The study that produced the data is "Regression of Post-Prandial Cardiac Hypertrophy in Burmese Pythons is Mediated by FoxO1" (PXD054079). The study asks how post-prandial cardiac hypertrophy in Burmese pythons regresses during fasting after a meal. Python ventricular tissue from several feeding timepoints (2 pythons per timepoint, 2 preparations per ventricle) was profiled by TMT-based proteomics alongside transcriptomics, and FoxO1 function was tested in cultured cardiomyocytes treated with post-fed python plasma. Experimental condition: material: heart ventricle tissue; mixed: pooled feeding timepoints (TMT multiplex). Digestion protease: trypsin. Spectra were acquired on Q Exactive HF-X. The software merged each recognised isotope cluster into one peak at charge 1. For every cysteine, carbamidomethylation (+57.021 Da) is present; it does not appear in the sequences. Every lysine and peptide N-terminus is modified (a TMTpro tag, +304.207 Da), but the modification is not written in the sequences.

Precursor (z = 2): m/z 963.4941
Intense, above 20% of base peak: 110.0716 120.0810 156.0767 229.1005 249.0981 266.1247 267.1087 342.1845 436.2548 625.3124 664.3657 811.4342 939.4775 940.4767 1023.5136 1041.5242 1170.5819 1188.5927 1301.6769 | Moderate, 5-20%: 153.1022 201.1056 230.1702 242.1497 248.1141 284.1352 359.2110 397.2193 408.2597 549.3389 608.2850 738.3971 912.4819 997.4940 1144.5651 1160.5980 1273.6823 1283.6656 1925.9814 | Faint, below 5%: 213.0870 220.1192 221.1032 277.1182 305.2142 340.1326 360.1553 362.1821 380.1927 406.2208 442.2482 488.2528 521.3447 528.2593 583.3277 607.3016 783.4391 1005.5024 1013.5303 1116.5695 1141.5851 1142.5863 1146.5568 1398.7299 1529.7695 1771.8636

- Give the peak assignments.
  156.0767 y1; 1023.5136 b6-18; 1041.5242 b6; 1188.5927 b7; 1301.6769 b8; 1170.5819 b7-18; 664.3657 b3; 120.0810 imm. F; 625.3124 y5; 940.4767 b5; 110.0716 imm. H; 267.1087 y2-17; 229.1005 internal PM; 811.4342 b4; 436.2548 b1; 342.1845 internal LPM; 266.1247 y2-18; 1160.5980 a7; 201.1056 internal PM-28; 397.2193 y3; 284.1352 y2; 549.3389 b2; 1273.6823 a8; 608.2850 y5-17; 1925.9814 precursor; 912.4819 a5; 408.2597 a1; 738.3971 y6; 242.1497 internal LQ; 1283.6656 b8-18; 305.2142 whole tag; 1529.7695 b10; 1398.7299 b9; 783.4391 a4; 1013.5303 a6; 528.2593 y4; 380.1927 y3-17; 277.1182 internal FE; 521.3447 a2

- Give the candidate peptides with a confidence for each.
  MLDFETFLPMLQH, probability 99%